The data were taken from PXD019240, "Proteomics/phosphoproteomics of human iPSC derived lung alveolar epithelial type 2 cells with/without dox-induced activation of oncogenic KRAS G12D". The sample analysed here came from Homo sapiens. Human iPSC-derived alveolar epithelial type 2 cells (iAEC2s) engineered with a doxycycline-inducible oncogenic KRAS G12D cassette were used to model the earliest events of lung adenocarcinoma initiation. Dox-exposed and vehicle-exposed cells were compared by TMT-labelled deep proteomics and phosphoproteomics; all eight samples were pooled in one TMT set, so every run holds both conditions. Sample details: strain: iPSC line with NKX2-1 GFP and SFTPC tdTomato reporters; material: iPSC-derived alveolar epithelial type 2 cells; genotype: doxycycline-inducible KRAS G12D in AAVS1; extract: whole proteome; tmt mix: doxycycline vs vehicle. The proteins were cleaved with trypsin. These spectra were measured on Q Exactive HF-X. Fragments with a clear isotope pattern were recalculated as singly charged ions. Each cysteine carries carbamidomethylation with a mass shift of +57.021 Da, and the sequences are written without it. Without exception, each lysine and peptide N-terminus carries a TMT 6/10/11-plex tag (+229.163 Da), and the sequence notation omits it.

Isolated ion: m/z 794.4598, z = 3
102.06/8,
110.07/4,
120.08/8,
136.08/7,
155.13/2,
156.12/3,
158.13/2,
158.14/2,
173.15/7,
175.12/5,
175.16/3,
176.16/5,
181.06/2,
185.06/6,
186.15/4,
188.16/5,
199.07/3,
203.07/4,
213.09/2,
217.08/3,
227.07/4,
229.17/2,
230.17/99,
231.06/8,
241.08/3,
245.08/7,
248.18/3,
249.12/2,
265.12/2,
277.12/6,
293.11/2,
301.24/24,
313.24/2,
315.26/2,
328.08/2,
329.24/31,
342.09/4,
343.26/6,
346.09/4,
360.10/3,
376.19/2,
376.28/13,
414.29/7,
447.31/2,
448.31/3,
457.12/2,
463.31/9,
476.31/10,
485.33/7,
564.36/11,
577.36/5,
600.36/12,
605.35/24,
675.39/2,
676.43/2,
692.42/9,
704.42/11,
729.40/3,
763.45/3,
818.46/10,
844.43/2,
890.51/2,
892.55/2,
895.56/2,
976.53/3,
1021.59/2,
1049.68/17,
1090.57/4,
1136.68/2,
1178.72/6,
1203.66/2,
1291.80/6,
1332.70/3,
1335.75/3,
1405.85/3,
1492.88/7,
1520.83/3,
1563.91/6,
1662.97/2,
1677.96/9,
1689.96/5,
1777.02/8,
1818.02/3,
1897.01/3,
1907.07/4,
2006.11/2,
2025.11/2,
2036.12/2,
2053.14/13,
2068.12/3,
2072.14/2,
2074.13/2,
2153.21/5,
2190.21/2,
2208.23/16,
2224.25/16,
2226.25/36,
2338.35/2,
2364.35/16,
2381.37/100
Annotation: y1 at 376.28, y2 at 463.31, y3 at 564.36, y4 at 692.42, y5 at 1049.68, y6 at 1178.72, y7 at 1291.80, y8 at 1405.85, y9 at 1492.88, y10 at 1563.91, y11 at 1677.96, y12 at 1777.02, y14 at 2053.14, b1 at 329.24, b2 at 476.31, b3 at 605.35, b4 at 704.42, b5 at 818.46, b7 at 976.53, b8 at 1090.57, b9 at 1203.66, b10 at 1332.70, b11 at 1689.96, b12 at 1818.02, b14 at 2006.11, y4-NH3 at 675.39, y14-NH3 at 2036.12, a1 at 301.24, a2 at 448.31, a3 at 577.36, a4 at 676.43, prec at 2381.37, internal-FEV at 376.19, immonium E at 102.06, immonium F at 120.08, whole tag at 230.17
Call: VFEVNASNLEKQTSK (99%)
PTMs: only the fixed ones
Chemical formula: C97[13C]12H180N23[15N]3O32
Error: +0.2 ppm
Species: Homo sapiens